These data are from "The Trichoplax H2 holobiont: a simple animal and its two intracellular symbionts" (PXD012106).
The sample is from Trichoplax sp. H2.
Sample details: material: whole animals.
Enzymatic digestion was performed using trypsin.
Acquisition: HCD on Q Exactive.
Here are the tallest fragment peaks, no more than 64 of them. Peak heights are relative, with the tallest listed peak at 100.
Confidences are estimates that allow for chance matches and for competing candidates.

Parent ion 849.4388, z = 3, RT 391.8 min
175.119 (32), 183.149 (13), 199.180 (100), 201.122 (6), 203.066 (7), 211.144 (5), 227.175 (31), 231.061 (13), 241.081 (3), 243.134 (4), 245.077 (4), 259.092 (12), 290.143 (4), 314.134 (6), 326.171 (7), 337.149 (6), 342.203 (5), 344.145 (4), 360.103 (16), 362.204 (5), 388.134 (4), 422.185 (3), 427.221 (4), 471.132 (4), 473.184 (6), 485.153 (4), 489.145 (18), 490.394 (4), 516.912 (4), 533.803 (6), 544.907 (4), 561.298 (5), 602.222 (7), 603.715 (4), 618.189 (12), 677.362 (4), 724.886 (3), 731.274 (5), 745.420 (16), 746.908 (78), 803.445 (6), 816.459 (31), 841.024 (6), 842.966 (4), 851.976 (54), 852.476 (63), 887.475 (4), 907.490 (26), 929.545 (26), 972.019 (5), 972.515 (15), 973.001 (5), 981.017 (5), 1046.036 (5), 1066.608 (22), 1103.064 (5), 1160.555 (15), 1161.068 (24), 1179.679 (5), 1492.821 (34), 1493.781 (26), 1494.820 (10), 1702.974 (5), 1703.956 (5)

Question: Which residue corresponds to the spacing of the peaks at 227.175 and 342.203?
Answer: The residue matching the gap of 115.028 is aspartate (D), residue mass 115.027.

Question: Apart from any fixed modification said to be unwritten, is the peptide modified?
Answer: No, nothing to report.

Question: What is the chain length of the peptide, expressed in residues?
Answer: Number of residues: 23.

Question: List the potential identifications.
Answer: IIDDEEEPLPSELHLAALTAVDR
Estimated confidence: 99%

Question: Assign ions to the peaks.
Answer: y1 = 175.119, int. PL-CO = 183.149, a2 = 199.180, int. DD-CO = 203.066, int. PL = 211.144, b2 = 227.175, int. DD = 231.061, int. EE-H2O = 241.081, int. EL = 243.134, int. DE = 245.077, int. EE = 259.092, y2 = 290.143, int. PSE = 314.134, b3 = 342.203, int. IDD = 344.145, int. DDE = 360.103, int. EEE = 388.134, int. LPSE = 427.221, int. IDDE = 473.184, int. DDEE = 489.145, y10++ = 533.803, y5 = 561.298, int. PSELHL = 677.362, y7 = 745.420, y14++ = 746.908, y15++ = 803.445, y8 = 816.459, y16-H2O++ = 842.966, y16++ = 851.976, y16++ M+1 = 852.476, y17-H2O++ = 907.490, y9 = 929.545, y18-H2O++ = 972.019, y18-NH3++ = 972.515, y18++ = 981.017, y10 = 1066.608, y20++ = 1103.064, y21++ = 1160.555, y11 = 1179.679, y14 = 1492.821, y16 = 1702.974

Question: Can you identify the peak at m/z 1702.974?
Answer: Identity of m/z 1702.974: y16 - the last 16 residues (PLPSELHLAALTAVDR), charge 1+.